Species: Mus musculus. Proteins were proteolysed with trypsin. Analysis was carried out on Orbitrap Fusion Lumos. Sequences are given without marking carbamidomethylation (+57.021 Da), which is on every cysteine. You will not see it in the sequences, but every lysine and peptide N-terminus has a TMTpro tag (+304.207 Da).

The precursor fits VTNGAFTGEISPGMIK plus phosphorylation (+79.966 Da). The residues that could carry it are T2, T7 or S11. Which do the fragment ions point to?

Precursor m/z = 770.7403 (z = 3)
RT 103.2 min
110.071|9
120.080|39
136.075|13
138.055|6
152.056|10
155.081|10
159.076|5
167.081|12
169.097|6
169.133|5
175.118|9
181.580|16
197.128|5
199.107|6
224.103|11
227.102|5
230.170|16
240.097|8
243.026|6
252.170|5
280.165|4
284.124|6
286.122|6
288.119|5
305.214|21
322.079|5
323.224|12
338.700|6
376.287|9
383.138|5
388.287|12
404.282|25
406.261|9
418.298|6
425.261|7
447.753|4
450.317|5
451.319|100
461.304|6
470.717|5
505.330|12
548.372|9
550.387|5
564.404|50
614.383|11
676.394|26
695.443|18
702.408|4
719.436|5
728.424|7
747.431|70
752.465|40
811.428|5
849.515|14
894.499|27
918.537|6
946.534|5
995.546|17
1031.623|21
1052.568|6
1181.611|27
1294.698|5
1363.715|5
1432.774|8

Site: S11. Peptide: VTNGAFTGEIS[Phospho]PGMIK. The ion evidence from b7 at 995.546, b8 at 1052.568 and b9 at 1181.611 matches a modified S11 and not a modification on T7. For b5 at 747.431, b6 at 894.499 and b9 at 1181.611, S11 gives a match and placement on T2 gives none.

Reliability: confident, 99%
Fragment annotation: 451.32: y1 | 564.40: y2 | 695.44: y3 | 752.47: y4 | 849.52: y5 | 425.26: y5^2+ | 404.28: b1 | 505.33: b2 | 676.39: b4 | 747.43: b5 | 894.50: b6 | 995.55: b7 | 1052.57: b8 | 1181.61: b9 | 1294.70: b10 | 918.54: y6-H3PO4 | 1031.62: y7-H3PO4 | 1363.72: b11-H3PO4 | 376.29: a1 | 719.44: a5 | 155.08: internal-PG | 159.08: internal-TG | 286.12: internal-PGM | 288.12: internal-TGE | 322.08: internal-S[Phospho]PG | 120.08: Imm-F | 305.21: tag ion